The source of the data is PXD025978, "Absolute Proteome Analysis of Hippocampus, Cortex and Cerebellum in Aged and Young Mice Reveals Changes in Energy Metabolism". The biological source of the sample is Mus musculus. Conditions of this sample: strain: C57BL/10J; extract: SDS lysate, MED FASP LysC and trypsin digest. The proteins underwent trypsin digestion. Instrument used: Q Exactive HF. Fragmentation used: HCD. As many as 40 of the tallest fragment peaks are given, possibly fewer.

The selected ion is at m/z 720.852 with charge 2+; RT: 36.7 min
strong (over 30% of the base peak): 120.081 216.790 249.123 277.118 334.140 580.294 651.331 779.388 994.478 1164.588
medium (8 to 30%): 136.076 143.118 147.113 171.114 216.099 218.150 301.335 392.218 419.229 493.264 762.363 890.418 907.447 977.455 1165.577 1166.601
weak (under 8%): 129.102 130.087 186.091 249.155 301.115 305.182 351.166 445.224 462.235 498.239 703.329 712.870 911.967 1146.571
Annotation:
m/z 147.113: y1 +K
m/z 218.150: y2 +A
m/z 305.182: y3 +S
m/z 392.218: y4 +S
m/z 493.264: y5 +T
m/z 580.294: y6 +S
m/z 651.331: y7 +A
m/z 779.388: y8 +Q
m/z 907.447: y9 +Q
m/z 994.478: y10 +S
m/z 1164.588: y12 +GL
m/z 277.118: b2 +FE
m/z 334.140: b3 +G
m/z 129.102: y1-H2O
m/z 130.087: y1-NH3
m/z 762.363: y8-NH3
m/z 890.418: y9-NH3
m/z 445.224: y9-H2O(2+)
m/z 977.455: y10-NH3
m/z 1146.571: y12-H2O
m/z 249.123: a2
m/z 143.118: int GL-CO
m/z 171.114: int GL
m/z 216.099: int SQ
m/z 120.081: imm F
Possible sequences:
- FEGLSQQASTSSAK (99%)
Molecular formula: C60H97N17O24 | Explained intensity: 76% | Backbone bonds with an ion: 12 of 13 | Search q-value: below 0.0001 | From protein: Arf-GAP with SH3 domain, ANK repeat and PH domain-containing protein 1 (Asap1, Q9QWY8) | Protein positions: 888-901 | Species: Mus musculus | Residues whose order the peaks leave open: F1-E2